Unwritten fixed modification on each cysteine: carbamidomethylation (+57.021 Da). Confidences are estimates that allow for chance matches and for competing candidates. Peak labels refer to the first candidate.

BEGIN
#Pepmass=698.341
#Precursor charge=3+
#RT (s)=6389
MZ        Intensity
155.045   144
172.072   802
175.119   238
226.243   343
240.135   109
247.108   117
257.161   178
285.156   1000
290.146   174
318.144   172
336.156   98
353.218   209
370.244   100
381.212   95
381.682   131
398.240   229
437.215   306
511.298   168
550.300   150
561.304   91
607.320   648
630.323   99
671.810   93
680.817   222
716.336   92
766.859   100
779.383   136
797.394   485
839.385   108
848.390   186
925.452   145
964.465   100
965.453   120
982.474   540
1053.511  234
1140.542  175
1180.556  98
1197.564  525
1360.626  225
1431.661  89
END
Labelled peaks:
m/z 175.119: y1
m/z 290.146: y2
m/z 437.215: y3
m/z 550.300: y4
m/z 607.320: y5
m/z 797.394: y6
m/z 925.452: y7
m/z 982.474: y8
m/z 1053.511: y9
m/z 1140.542: y10
m/z 1197.564: y11
m/z 1360.626: y12
m/z 680.817: y12(2+)
m/z 1431.661: y13
m/z 716.336: y13(2+)
m/z 766.859: y14(2+)
m/z 848.390: y15(2+)
m/z 172.072: b2
m/z 285.156: b3
m/z 398.240: b4
m/z 561.304: b5
m/z 779.383: y6-H2O
m/z 964.465: y8-H2O
m/z 965.453: y8-NH3
m/z 671.810: y12-H2O(2+)
m/z 839.385: y15-H2O(2+)
m/z 155.045: b2-NH3
m/z 381.212: b4-NH3
m/z 257.161: a3
m/z 370.244: a4
m/z 318.144: internal-YTA-H2O
m/z 336.156: internal-YTA
Candidate: GNLLYTAYGSAGQW[+3.9949]GLFDR [fairly confident, 90%]
Monoisotopic mass: 2092.0014 Da
Bond coverage: 17 of 18
Residues the ladder does not order: G1-N2

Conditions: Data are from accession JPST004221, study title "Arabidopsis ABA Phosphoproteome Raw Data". Origin (species): Arabidopsis thaliana. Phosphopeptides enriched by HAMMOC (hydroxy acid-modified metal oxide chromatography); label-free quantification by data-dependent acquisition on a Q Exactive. Sample conditions: strain: Col-0; genotype: wild type; material: shoot; treatment: abscisic acid (ABA); dose: 50 µM; time: 90 min; extract: phosphopeptide enrichment (HAMMOC). Protease: trypsin. Fragmentation was carried out by HCD, with Q Exactive as the instrument.